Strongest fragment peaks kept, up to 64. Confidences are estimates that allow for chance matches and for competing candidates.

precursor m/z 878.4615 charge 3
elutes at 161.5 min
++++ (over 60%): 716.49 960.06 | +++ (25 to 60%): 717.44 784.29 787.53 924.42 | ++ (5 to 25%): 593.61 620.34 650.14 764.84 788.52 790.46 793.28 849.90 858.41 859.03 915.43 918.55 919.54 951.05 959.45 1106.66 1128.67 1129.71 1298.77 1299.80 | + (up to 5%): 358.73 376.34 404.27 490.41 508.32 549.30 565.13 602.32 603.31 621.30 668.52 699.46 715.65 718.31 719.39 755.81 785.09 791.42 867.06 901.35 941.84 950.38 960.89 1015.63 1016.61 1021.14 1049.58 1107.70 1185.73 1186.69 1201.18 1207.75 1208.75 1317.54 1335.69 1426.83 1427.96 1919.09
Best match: (tmt)-SSPGTQDLLGIQTGMMAPENK(tmt)
How sure: 99%
Chemical formula: C106[13C]8H191N27[15N]2O37S2
Calculated mass: 2632.3606 Da
Bond coverage: 12 of 20
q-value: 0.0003
From protein: Centrosomal protein of 170 kDa (CEP170, Q5SW79)
Precursor neutral mass: 2632.363 Da
Annotation: 358.73 (y(4)(2+)); 404.27 (b(2)); 490.41 (y(2)); 593.61 (b(10)(2+)); 602.32 (y(3)-NH3); 650.14 (b(11)(2+)); 668.52 (y(10)(2+)); 699.46 (y(4)-NH3); 716.49 (y(4)); 717.44 (y(4) isotope); 764.84 (b(13)(2+)); 784.29 (b(14)-H2O(2+)); 787.53 (y(5)); 788.52 (y(5) isotope); 793.28 (b(14)(2+)); 858.41 (b(15)(2+)); 918.55 (y(6)); 919.54 (y(6) isotope); 924.42 (y(15)(2+) or b(16)(2+)); 959.45 (b(17)(2+)); 1015.63 (b(8)); 1016.61 (b(8) isotope); 1049.58 (y(7)); 1106.66 (y(8)); 1107.70 (y(8) isotope); 1128.67 (b(9)); 1185.73 (b(10)); 1186.69 (b(10) isotope); 1207.75 (y(9)); 1298.77 (b(11)); 1299.80 (b(11) isotope); 1335.69 (y(10)); 1426.83 (b(12))

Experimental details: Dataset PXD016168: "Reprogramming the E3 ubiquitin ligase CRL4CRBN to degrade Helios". Taxonomy: Homo sapiens. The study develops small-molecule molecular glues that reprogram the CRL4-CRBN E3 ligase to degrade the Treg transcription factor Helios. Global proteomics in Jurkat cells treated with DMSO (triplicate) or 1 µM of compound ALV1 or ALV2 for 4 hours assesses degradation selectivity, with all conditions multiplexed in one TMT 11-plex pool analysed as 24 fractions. Conditions of this sample: run type: fraction series; strain: Jurkat; material: cells; health: T-cell acute lymphoblastic leukemia cell line; time: 4 hours; tmt channels: vehicle (DMSO) x3, ALV1 1 µM, ALV2 1 µM; fraction: 13. enzyme=trypsin. Fragmentation: CID; instrument: Orbitrap Fusion Lumos. Low-resolution MS/MS; allow 0.5 m/z on fragment masses.